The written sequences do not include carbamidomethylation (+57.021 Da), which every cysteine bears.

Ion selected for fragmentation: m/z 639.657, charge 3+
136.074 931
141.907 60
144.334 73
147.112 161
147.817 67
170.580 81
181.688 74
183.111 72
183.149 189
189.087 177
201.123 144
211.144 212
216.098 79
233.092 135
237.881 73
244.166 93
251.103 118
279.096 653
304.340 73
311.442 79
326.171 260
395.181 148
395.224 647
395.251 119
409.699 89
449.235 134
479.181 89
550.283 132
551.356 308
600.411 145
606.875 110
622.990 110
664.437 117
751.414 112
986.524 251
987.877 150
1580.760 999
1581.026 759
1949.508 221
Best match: YDLPLDVDHSLVTSAGSK
Assignment confidence: 90%
Chemical formula: C84H133N21O30 | Calculated monoisotopic mass: 1915.9527 Da | Share of listed intensity explained: 32% | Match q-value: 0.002 | Stretches of unproven order: Y1-D2, L3-D8, H9-V12, S14-S17
Assignments:
  136.074 Y immonium
  147.112 y1
  216.098 internal SAG
  251.103 a2
  279.096 b2
  326.171 internal DLP
  449.235 y5
  550.283 y6
  986.524 y10

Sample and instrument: The sample analysed here came from Schistosoma mansoni. Conditions of this sample: material: esophageal fragment of adult worm; time: adult, 45 days after mouse infection. Proteins were proteolysed with trypsin. Acquired on Q Exactive HF.